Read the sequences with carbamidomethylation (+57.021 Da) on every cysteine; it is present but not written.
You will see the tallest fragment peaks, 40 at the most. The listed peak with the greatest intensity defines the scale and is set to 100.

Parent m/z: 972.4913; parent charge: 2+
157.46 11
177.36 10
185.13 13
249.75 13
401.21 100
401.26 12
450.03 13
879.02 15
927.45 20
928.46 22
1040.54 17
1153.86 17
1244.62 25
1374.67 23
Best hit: AAVDTLEGFLSLNPDPER
Conf.: 60%
Runners-up: other (40%)
Peak identities: y3 401.21 | y8 927.45 | y17-NH3²⁺ 928.46 | y9 1040.54 | y11 1244.62

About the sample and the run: The sample was prepared from Toxoplasma gondii GT1. Protease: trypsin. Instrument = Q Exactive Plus.